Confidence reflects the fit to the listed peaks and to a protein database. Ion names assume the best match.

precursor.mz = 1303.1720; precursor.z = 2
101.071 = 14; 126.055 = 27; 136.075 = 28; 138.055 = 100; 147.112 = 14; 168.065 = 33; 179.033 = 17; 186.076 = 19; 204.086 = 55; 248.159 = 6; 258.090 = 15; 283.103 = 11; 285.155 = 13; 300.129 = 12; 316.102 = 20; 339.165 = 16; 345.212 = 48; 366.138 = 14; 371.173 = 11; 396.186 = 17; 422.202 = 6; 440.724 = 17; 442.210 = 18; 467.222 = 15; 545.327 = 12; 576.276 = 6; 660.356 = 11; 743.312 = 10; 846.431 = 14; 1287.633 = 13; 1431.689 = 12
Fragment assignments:
147.112,y1
248.159,y2
345.212,y3
545.327,y5
660.356,y6
846.431,y7
1287.633,y11
1431.689,y13
576.276,b5
285.155,int(GNL)
300.129,int(QGN)
371.173,int(PC(cam)L)
442.210,int(PC(cam)LA)
743.312,int(PC(cam)LAWD)
101.071,imm. Q
136.075,imm. Y
First choice: LYQGNLAVTTLGSPC(cam)LAWDSLPTK
Certainty: 90%
Modifications: carbamidomethylation on C15
Theoretical neutral mass: 2604.3258 Da
Mass error: +1.4 ppm
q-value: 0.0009
From protein: Prothrombin (F2, P18292)
Residues: 222-245
Taxon: Rattus norvegicus
Observed mass: 2604.329 Da
Order taken from the database: L1-N5, L6-L11, G12-S13, P14-A17, S20-L21

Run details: Sample origin: Rattus norvegicus. Cleaved with trypsin.